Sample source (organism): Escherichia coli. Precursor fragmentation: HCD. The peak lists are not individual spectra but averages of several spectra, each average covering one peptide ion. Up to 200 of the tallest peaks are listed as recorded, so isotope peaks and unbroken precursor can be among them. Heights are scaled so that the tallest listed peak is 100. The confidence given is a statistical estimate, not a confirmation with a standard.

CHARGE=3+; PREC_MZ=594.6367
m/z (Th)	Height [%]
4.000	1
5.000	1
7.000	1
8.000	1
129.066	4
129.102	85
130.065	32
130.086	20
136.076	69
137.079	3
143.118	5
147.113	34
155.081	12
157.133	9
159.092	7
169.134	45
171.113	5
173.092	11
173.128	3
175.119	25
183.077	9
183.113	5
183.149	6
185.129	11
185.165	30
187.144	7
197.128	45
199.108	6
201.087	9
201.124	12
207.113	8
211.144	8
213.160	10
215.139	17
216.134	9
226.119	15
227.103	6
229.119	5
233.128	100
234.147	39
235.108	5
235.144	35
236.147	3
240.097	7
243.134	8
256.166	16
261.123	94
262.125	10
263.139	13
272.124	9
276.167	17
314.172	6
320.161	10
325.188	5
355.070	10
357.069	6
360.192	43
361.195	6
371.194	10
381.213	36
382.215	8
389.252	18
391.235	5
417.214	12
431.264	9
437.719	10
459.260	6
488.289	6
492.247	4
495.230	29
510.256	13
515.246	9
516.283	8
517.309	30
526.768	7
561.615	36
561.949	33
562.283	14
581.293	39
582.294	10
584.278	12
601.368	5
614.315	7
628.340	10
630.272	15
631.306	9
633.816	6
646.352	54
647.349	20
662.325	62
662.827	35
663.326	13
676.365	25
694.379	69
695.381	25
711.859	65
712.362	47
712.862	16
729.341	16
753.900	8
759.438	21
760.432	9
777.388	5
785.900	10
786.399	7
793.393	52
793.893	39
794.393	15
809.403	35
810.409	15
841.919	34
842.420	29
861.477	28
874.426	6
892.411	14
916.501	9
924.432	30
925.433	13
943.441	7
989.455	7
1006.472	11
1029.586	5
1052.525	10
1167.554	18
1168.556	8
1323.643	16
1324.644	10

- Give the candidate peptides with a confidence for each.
  VPYVGVDKDN(deam)LAEFSK, probability 0.99

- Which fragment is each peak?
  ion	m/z
y_1+	147.11
y_2+	234.15
y_3+	381.21
y_4+	510.26
y_5+	581.29
y_6+	694.38
y_7+	809.40
y_8+	924.43
y_9+	1052.53
y_9++	526.77
y_10+	1167.55
y_10++	584.28
y_11++	633.82
y_12+	1323.64
y_12++	662.33
y_13++	711.86
y_14++	793.39
y_15++	841.92
y_15+++	561.62
b_2+	197.13
b_3+	360.19
b_4+	459.26
b_5+	516.28
y_1-H2O+	129.10
y_1-NH3+	130.09
y_2-H2O+	216.13
y_4-H2O+	492.25
y_6-H2O+	676.37
a_2+	169.13
a_4+	431.26
a_5+	488.29
int. LA-CO	157.13
int. AE-CO	173.09
int. AE-H2O	183.08
int. LA	185.13
int. AE	201.09
int. N(deam)L-CO	201.12
int. FS-CO	207.11
int. N(deam)L	229.12
int. PY-CO	233.13
int. FS	235.11
int. YV-CO	235.14
int. VGV	256.17
int. PY	261.12
int. YV	263.14
int. GVD	272.12
int. LAE	314.17
int. YVG	320.16
int. VGVD	371.19
int. PYVG	417.21
int. PYVGVD	631.31
immonium Y	136.08
immonium Y isotope	137.08
int. YV-CO isotope	236.15
int. PY isotope	262.13
b_3+ isotope	361.20
y_3+ isotope	382.22
y_15+++ isotope	561.95
y_15+++ 2nd isotope	562.28
y_5+ isotope	582.29
y_12++ isotope	662.83
y_12++ 2nd isotope	663.33
y_6+ isotope	695.38
y_13++ isotope	712.36
y_13++ 2nd isotope	712.86
y_14++ isotope	793.89
y_14++ 2nd isotope	794.39
y_7+ isotope	810.41
y_15++ isotope	842.42
y_8+ isotope	925.43
y_10+ isotope	1168.56
y_12+ isotope	1324.64